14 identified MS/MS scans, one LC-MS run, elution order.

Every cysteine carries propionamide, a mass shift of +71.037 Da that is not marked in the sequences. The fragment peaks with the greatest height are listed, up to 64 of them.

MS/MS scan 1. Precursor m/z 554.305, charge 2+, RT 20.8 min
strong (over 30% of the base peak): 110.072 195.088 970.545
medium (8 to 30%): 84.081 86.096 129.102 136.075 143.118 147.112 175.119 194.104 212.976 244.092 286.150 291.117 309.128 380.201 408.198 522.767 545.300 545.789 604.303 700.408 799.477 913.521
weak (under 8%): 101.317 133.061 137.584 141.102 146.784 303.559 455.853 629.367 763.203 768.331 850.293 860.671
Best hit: HGNVANLVQR
Reliability: 0.99
Molecular formula: C46H78N18O14
Fragment matches: 86.096 imm(L/I), 110.072 imm(H), 175.119 y1, 195.088 b2, 286.150 y2-NH3, 291.117 b3-H2O, 309.128 b3, 380.201 a4, 408.198 b4, 545.300 prec-H2O++, 545.789 prec-NH3++, 629.367 y5, 700.408 y6, 799.477 y7, 913.521 y8, 970.545 y9

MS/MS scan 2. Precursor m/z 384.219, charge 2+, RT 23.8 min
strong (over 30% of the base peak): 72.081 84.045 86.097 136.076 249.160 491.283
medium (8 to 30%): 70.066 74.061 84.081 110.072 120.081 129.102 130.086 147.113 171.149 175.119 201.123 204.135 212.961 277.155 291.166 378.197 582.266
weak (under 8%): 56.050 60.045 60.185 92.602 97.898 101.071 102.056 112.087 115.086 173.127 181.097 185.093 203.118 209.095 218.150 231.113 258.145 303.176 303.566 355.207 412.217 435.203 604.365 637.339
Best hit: YILSSGK
Reliability: 0.99
Molecular formula: C35H58N8O11
Fragment matches: 60.045 imm(S), 84.081 imm(K-NH3), 86.097 imm(L/I), 129.102 y1-H2O, 130.086 y1-NH3, 136.076 imm(Y), 147.113 y1, 173.127 int. LS-CO, 201.123 int. LS, 204.135 y2, 249.160 a2, 277.155 b2, 291.166 y3, 378.197 y4, 491.283 y5, 604.365 y6

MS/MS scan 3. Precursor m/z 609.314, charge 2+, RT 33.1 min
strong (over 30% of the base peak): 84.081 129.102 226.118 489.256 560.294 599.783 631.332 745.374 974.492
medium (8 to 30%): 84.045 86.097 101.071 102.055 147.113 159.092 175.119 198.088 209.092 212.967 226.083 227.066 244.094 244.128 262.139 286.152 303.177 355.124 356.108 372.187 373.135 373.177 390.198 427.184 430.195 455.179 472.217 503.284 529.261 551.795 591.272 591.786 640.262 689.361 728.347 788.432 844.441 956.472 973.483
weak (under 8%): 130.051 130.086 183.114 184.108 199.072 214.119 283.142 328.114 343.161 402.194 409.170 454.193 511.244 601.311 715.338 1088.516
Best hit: DKGEVWIQDK
Reliability: 0.99
Molecular formula: C54H84N14O18
Fragment matches: 84.045 imm(E-H2O), 84.081 imm(K-NH3), 86.097 imm(L/I), 101.071 imm(Q), 102.055 imm(E), 129.102 y1-H2O, 130.086 y1-NH3, 147.113 y1, 159.092 imm(W), 226.118 b2-H2O, 244.128 b2, 262.139 y2, 283.142 b3-H2O, 372.187 y3-H2O, 373.177 y3-NH3, 390.198 y3, 430.195 b4, 472.217 int. GEVW, 503.284 y4, 511.244 b5-H2O, 529.261 b5, 551.795 y9++, 689.361 y5, 715.338 b6, 788.432 y6, 956.472 b8, 974.492 y8

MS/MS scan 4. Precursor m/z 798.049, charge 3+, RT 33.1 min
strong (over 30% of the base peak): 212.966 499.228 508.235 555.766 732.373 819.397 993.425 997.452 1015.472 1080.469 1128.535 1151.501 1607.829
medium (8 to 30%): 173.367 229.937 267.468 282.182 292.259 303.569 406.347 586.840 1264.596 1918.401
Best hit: M[Oxidation]VRPNQDGTLIASCSNDQTVR
Reliability: 0.90
Molecular formula: C95H162N32O36S2
Fragment matches: 499.228 b9-H2O++, 508.235 b9++, 555.766 b10-H2O++, 732.373 y6, 819.397 y7, 993.425 y8, 997.452 b9-H2O, 1015.472 b9, 1080.469 y9, 1128.535 b10, 1151.501 y10, 1264.596 y11

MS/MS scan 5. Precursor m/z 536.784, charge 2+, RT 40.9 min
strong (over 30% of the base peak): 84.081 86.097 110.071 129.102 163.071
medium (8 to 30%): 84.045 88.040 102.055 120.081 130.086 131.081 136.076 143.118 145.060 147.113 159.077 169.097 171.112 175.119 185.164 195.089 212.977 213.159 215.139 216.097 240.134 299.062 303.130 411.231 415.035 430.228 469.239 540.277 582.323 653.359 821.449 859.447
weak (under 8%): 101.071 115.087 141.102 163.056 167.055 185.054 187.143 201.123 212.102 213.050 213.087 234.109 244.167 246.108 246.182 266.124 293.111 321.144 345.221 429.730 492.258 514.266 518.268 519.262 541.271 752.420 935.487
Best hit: APASNVLVSASG
Reliability: 0.99
Molecular formula: C45H77N13O17
Fragment matches: 86.097 imm(L/I), 141.102 a2, 145.060 y2-H2O, 163.071 y2, 169.097 b2, 216.097 y3-H2O, 234.109 y3, 240.134 b3, 246.108 int. SAS, 303.130 y4-H2O, 321.144 y4, 469.239 int. PASNV, 540.277 b6, 582.323 int. PASNVL, 653.359 b7, 752.420 b8, 821.449 b9-H2O

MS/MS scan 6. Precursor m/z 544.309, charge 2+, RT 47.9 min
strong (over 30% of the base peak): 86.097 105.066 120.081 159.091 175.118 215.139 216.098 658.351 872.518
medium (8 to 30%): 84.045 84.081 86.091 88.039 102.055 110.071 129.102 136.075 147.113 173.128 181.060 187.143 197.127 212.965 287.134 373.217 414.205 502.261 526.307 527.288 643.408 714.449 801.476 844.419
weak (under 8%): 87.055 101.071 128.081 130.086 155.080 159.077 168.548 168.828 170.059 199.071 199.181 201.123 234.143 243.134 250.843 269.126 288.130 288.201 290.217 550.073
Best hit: SQASALELIR
Reliability: 0.99
Molecular formula: C46H82N14O16
Fragment matches: 84.045 imm(E-H2O), 86.097 imm(L/I), 101.071 imm(Q), 102.055 imm(E), 175.118 y1, 199.071 b2-NH3, 216.098 b2, 269.126 b3-H2O, 287.134 b3, 288.201 y2, 643.408 y5, 714.449 y6, 801.476 y7, 872.518 y8

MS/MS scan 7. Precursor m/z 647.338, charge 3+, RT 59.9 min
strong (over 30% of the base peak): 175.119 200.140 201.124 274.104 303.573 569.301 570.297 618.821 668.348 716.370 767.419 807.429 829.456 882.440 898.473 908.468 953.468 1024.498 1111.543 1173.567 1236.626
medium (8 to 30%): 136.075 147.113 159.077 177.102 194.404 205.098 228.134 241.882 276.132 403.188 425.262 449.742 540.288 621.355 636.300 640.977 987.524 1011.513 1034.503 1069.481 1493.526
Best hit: [Acetyl]-SSRPVFLSAADVQDHLR
Reliability: 0.99
Molecular formula: C84H134N26O27
Fragment matches: 159.077 int. SA, 175.119 y1, 200.140 int. VQ-CO, 201.124 int. LS, 228.134 int. VQ, 425.262 y3, 449.742 b8-H2O++, 540.288 y4, 569.301 b5, 668.348 y5, 716.370 b6, 767.419 y6, 829.456 b7, 882.440 y7, 898.473 b8-H2O, 953.468 y8, 987.524 b9, 1024.498 y9, 1111.543 y10, 1173.567 b11

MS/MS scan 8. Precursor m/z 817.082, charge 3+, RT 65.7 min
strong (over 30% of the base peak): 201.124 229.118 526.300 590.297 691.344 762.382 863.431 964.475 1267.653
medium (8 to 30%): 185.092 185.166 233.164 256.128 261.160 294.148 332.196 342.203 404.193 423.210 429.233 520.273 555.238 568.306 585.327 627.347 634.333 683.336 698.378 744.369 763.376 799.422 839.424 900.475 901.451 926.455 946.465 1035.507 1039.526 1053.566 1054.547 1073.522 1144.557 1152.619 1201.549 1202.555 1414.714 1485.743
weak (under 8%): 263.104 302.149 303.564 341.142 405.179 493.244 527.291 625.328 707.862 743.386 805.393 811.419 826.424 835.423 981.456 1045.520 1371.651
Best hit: DLLSGVKPQDVDFATTATPAQM[Oxidation]K
Reliability: 0.99
Molecular formula: C106H173N27O37S
Fragment matches: 201.124 a2, 229.118 b2, 263.104 int. DF, 294.148 y2, 342.203 b3, 404.193 y3-H2O, 405.179 y3-NH3, 423.210 y8-H2O++, 429.233 b4, 493.244 y4, 526.300 y5-CH4SO, 527.291 b10++, 555.238 int. PQDVD, 568.306 b11-NH3++, 585.327 b6, 590.297 y5, 625.328 b12-H2O++, 627.347 y6-CH4SO, 634.333 b12++, 691.344 y6, 707.862 b13++, 743.386 b14++, 744.369 y7-H2O, 762.382 y7, 811.419 prec-NH3+++, 835.423 b16-H2O++, 863.431 y8, 900.475 y9-CH4SO, 946.465 y9-H2O, 964.475 y9, 1035.507 y10, 1045.520 y20-H2O++, 1053.566 b10, 1152.619 b11, 1267.653 b12, 1414.714 b13, 1485.743 b14

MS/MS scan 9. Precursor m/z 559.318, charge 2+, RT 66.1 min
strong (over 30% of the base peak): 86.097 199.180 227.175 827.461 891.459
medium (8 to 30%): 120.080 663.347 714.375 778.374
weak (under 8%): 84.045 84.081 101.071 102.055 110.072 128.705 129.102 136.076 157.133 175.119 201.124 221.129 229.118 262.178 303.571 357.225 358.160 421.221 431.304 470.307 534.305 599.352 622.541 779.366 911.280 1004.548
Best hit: IILDELVM[Oxidation]R
Reliability: 0.99
Molecular formula: C49H88N12O15S
Fragment matches: 84.045 imm(E-H2O), 86.097 imm(L/I), 102.055 imm(E), 175.119 y1, 199.180 a2, 201.124 int. LD-CO, 227.175 b2, 229.118 int. LD, 357.225 y3-CH4SO, 358.160 int. LDE, 421.221 y3, 470.307 y4-CH4SO, 534.305 y4, 599.352 y5-CH4SO, 663.347 y5, 714.375 y6-CH4SO, 778.374 y6, 827.461 y7-CH4SO, 891.459 y7, 1004.548 y8

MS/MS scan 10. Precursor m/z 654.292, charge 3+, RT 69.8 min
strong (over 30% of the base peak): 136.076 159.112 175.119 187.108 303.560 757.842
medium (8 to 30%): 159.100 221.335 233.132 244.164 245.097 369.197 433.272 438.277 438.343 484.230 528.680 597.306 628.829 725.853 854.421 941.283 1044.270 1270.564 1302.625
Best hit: SVMEPM[Oxidation]CLEAWLDGHR
Reliability: 0.90
Molecular formula: C83H129N23O26S3
Fragment matches: 159.112 a2, 175.119 y1, 187.108 b2, 369.197 y3, 484.230 y4, 597.306 y5, 757.842 y12++, 854.421 y7

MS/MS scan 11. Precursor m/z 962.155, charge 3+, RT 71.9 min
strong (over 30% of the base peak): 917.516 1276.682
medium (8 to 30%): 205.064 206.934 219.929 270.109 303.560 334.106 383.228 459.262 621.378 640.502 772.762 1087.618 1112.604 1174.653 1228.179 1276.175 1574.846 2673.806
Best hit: GM[Oxidation]EPGSSPLTTHVLDTASGLPAQGLYLR
Reliability: 0.90
Molecular formula: C125H202N34O42S
Fragment matches: 205.064 b2, 270.109 b3-CH4SO, 334.106 b3, 459.262 y8++, 917.516 y8, 1087.618 y10, 1174.653 y11, 1276.175 y25++, 1276.682 y25++ iso1, 1574.846 y15

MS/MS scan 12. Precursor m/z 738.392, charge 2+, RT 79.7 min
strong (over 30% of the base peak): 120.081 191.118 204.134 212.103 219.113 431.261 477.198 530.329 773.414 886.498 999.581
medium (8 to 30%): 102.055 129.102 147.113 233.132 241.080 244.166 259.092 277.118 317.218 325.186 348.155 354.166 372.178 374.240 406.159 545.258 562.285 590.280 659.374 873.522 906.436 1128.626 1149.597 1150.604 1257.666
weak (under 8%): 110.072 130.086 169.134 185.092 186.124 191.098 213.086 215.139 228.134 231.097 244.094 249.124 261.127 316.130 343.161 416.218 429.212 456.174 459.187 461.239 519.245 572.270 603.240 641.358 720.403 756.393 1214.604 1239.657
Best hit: AFEELLNEVGGLGK
Reliability: 0.99
Molecular formula: C66H106N16O22
Fragment matches: 102.055 imm(E), 120.081 imm(F), 129.102 y1-H2O, 130.086 y1-NH3, 147.113 y1, 186.124 y2-H2O, 191.118 a2, 204.134 y2, 219.113 b2, 228.134 int. LN, 231.097 int. EE-CO, 241.080 int. EE-H2O, 244.094 int. NE, 249.124 int. FE-CO, 259.092 int. EE, 277.118 int. FE, 317.218 y3, 343.161 int. NEV, 348.155 b3, 354.166 int. EEL-H2O, 372.178 int. EEL, 374.240 y4, 406.159 int. FEE, 431.261 y5, 459.187 b4-H2O, 477.198 b4, 519.245 int. FEEL, 530.329 y6, 562.285 a5, 572.270 b5-H2O, 590.280 b5, 641.358 y7-H2O, 659.374 y7, 756.393 y8-NH3, 773.414 y8, 886.498 y9, 999.581 y10, 1128.626 y11, 1239.657 y12-H2O, 1257.666 y12

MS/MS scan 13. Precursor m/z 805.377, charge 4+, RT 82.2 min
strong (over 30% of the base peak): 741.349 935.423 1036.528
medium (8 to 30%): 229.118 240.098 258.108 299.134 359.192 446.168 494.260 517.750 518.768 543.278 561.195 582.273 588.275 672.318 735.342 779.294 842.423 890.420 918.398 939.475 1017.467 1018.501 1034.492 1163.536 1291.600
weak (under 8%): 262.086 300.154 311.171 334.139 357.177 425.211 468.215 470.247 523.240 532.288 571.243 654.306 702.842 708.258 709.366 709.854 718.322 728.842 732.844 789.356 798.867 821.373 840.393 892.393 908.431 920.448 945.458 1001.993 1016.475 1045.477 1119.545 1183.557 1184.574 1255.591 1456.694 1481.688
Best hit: NPVNYFAEVEQLAFDPSNM[Oxidation]PPGIEPSPDK
Reliability: 0.99
Molecular formula: C144H212N34O48S
Fragment matches: 229.118 int. EV, 240.098 int. EQ-H2O, 258.108 int. EQ, 262.086 int. NM[Oxidation], 299.134 int. PSN, 300.154 int. AEV, 311.171 b3, 334.139 int. AFD, 357.177 int. VEQ, 359.192 y3, 425.211 b4, 446.168 int. PSNM[Oxidation], 470.247 y9++, 494.260 int. PPGIE, 518.768 y10++, 543.278 y5, 571.243 b5-NH3, 588.275 b5, 654.306 y6-H2O, 672.318 y6, 718.322 b6-NH3, 732.844 y14-NH3++, 735.342 b6, 741.349 y14++, 789.356 b7-NH3, 798.867 y15++, 842.423 y8, 918.398 b8-NH3, 935.423 b8, 939.475 y9, 1016.475 b9-H2O, 1017.467 b9-NH3, 1034.492 b9, 1036.528 y10, 1163.536 b10, 1183.557 y11, 1291.600 b11, 1481.688 y14

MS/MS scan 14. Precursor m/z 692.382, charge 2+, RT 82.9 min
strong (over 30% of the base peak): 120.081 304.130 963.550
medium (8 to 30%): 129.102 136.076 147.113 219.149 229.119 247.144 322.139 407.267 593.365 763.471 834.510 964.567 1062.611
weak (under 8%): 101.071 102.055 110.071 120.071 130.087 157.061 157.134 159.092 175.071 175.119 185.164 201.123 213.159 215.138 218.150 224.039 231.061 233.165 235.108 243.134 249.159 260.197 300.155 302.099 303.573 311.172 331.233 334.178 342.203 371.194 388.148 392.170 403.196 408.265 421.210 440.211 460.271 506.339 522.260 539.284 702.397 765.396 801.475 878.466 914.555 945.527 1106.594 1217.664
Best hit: SSFVEAAVSVFLK
Reliability: 0.99
Molecular formula: C65H102N14O19
Fragment matches: 102.055 imm(E), 120.081 imm(F), 129.102 y1-H2O, 130.087 y1-NH3, 147.113 y1, 157.061 b2-H2O, 175.071 b2, 201.123 int. VE-CO, 219.149 int. FV-CO, 229.119 int. VE, 235.108 int. SF, 247.144 int. FV, 260.197 y2, 300.155 int. VEA, 304.130 b3-H2O, 322.139 b3, 334.178 int. SFV, 371.194 int. VEAA, 403.196 b4-H2O, 407.267 y3, 421.210 b4, 506.339 y4, 593.365 y5, 763.471 y7, 834.510 y8, 963.550 y9, 1062.611 y10

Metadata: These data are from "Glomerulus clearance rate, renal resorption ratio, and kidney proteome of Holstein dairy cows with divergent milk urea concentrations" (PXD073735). Sample organism: Bos taurus. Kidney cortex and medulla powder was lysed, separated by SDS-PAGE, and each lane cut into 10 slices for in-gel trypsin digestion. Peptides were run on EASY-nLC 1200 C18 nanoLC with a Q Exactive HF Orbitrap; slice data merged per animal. Conditions of this sample: strain: German Holstein; material: kidney cortex and medulla; medium: total mixed ration, 15% crude protein. Digestion protease: trypsin. Data were collected on Q Exactive HF.